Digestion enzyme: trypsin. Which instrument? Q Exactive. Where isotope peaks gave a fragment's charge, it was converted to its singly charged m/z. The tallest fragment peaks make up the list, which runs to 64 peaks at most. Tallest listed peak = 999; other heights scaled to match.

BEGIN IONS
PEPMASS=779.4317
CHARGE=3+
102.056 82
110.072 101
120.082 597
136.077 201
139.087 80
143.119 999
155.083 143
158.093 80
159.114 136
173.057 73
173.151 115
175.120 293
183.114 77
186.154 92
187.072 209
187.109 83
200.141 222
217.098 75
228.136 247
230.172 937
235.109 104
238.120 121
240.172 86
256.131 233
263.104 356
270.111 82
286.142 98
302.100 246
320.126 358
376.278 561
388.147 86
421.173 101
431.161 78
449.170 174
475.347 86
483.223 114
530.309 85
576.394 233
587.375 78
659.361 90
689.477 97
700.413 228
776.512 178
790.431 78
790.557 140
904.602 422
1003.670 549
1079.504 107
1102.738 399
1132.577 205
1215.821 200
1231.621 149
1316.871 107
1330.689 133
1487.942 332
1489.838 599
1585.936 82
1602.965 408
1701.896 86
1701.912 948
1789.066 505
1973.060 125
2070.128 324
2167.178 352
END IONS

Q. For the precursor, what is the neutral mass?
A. A neutral mass of 2335.273 Da follows from (m/z − 1.00728) × 3.

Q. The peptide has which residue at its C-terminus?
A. K = lysine.

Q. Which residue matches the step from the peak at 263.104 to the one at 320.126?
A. The spacing comes out at 57.022. That corresponds to glycine (G), residue mass 57.021.

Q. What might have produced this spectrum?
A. FDGEVSVDGNTLVVNGK[TMT6plex]K[TMT6plex], high, 99%

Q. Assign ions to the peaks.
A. y1 = 376.28, y3 = 790.56, y4 = 904.60, y5 = 1003.67, y6 = 1102.74, y7 = 1215.82, y8 = 1316.87, y10 = 1487.94, y11 = 1602.97, y13 = 1789.07, b2 = 263.10, b3 = 320.13, b4 = 449.17, y11-NH3 = 1585.94, b4-H2O = 431.16, a2 = 235.11, a4 = 421.17, int GEV = 286.14, int DGE = 302.10, int DGNT = 388.15, imm(E) = 102.06, imm(F) = 120.08, whole tag = 230.17

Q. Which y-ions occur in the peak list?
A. y1, y3, y4, y5, y6, y7, y8, y10, y11 and y13.

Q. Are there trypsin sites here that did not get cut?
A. The number of missed sites is 1: after K17.

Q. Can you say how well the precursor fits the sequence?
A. The m/z should be 779.4336 in theory, so the error is -2.4 ppm.